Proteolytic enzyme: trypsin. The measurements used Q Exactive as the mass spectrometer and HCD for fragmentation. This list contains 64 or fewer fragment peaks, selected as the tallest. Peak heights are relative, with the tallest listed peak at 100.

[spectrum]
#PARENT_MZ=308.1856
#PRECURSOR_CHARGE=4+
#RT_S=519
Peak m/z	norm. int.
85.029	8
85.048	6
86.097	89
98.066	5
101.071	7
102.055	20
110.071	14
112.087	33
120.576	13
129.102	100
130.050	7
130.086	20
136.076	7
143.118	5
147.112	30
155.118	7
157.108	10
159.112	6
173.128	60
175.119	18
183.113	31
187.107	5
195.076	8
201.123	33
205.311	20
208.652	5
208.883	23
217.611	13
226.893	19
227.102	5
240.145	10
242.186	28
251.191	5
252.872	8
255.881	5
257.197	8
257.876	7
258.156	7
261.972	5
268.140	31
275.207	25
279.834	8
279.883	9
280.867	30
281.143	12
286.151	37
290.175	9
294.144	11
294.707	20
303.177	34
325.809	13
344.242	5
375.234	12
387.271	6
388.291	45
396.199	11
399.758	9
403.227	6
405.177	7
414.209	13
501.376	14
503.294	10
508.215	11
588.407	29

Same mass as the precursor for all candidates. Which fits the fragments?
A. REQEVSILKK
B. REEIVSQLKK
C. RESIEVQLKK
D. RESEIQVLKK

REQEVSILKK, listed as A. Totals of matched b and y ions: 10 for A, 4 for B, 4 for C and 4 for D.

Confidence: high
Annotation:
- 86.097: imm(L/I)
- 101.071: imm(Q)
- 102.055: imm(E)
- 112.087: imm(R-NH3)
- 129.102: y1-H2O
- 130.086: y1-NH3
- 147.112: y1
- 251.191: y4++
- 257.197: y2-H2O
- 258.156: a2
- 268.140: b2-H2O
- 275.207: y2
- 286.151: b2
- 294.707: y5++
- 344.242: y6++
- 388.291: y3
- 396.199: b3-H2O
- 399.758: y7-H2O++
- 414.209: b3
- 501.376: y4
- 588.407: y5